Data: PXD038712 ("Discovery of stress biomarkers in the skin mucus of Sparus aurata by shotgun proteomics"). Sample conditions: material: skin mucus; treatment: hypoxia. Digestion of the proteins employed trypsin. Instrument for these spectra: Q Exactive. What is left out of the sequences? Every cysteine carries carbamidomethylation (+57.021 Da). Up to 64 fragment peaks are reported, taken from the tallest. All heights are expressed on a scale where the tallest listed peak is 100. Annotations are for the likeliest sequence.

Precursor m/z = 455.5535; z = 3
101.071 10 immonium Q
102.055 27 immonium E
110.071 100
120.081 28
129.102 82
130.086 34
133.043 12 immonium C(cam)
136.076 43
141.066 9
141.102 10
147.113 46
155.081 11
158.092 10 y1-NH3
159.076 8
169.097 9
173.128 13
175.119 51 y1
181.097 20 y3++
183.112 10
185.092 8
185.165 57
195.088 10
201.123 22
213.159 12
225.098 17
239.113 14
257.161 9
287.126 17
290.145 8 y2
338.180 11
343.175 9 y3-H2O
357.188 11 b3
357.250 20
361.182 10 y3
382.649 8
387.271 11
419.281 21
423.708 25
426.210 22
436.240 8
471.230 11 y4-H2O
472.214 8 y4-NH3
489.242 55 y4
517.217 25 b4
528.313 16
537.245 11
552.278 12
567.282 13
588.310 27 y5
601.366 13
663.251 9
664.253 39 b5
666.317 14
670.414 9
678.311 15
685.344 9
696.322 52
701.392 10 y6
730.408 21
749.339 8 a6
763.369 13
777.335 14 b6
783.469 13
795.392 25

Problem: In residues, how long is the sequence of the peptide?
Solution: Number of residues: 11.

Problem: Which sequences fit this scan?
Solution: RAECM(+15.99)LVQADR
Posterior probability: 99%
Alternatives: none

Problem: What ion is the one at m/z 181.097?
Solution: Peak m/z 181.097 -> y3++: the last 3 residues (ADR), charge 2+.